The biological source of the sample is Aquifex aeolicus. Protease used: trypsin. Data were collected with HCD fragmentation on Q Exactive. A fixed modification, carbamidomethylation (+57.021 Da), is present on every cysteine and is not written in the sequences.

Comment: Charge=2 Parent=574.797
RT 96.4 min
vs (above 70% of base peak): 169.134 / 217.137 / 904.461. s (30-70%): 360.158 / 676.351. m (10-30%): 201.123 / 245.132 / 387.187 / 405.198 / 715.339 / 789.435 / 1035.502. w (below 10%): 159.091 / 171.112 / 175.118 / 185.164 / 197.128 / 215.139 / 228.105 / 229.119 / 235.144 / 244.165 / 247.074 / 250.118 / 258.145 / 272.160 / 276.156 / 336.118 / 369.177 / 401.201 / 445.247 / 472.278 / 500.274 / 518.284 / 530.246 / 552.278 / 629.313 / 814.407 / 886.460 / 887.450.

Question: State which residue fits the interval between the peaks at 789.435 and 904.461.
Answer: The peaks are 115.026 apart, matching aspartate (D) with residue mass 115.027.

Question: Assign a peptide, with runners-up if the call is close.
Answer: LMDITGIEEK
Probability correct: 99%
Could also be: none in contention

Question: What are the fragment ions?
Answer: internal-GI (171.11), internal-IT-H2O (197.13), internal-DI-CO (201.12), internal-IT (215.14), a2 (217.14), internal-DI (229.12), b2 (245.13), internal-MD (247.07), y2-H2O (258.15), internal-ITG (272.16), y2 (276.16), b3 (360.16), y3-H2O (387.19), internal-TGIE (401.20), y3 (405.20), y4-H2O (500.27), y4 (518.28), y6 (676.35), y7 (789.44), y8 (904.46), y9 (1035.50)

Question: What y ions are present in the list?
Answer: y2, y3, y4, y6, y7, y8 and y9.

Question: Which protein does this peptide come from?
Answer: Uncharacterized protein (aq_199, O66578), residues 148 to 157.